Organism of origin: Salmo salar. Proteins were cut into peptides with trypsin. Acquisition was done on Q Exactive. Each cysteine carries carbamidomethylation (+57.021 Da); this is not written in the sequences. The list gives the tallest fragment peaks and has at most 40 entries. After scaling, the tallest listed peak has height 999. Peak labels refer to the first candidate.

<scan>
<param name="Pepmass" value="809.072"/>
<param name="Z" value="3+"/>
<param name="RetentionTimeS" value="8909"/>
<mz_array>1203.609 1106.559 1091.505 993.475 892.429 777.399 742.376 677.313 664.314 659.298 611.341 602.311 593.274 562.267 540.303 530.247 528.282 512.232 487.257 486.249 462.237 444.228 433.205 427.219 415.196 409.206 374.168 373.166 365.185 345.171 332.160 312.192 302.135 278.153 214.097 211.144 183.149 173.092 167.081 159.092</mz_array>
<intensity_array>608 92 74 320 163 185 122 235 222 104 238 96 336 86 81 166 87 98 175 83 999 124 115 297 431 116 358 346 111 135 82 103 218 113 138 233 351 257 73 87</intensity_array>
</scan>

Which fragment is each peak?
| m/z | ion |
|---|---|
| 278.15 | y2 +MK |
| 365.19 | y3 +S |
| 462.24 | y4 +P |
| 593.27 | y5 +M |
| 664.31 | y6 +A |
| 777.40 | y7 +L |
| 892.43 | y8 +D |
| 993.48 | y9 +T |
| 1106.56 | y10 +L |
| 1203.61 | y11 +P |
| 602.31 | y11 2+ |
| 173.09 | b2 +TA |
| 302.14 | b3 +E |
| 530.25 | b5 +LD |
| 677.31 | b6 +F |
| 444.23 | y4-H2O |
| 512.23 | b5-H2O |
| 659.30 | b6-H2O |
| 1091.51 | b10-H2O |
| 183.15 | internal IP-CO |
| 211.14 | internal IP |
| 312.19 | internal TIP |
| 332.16 | internal FPS |
| 427.22 | internal PLTD |
| 433.21 | internal PSFT |
| 540.30 | internal PLTDL |
| 611.34 | internal PLTDLA |

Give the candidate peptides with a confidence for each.
TAELDFPSFTIPLTDLAMPSMK (prob. 0.99)

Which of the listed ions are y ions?
y2, y3, y4, y5, y6, y7, y8, y9, y10 and y11.

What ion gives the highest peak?
The ion observed at m/z 462.237 is y4. It represents the last 4 residues (PSMK), charge 1+.

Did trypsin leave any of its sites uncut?
It has none.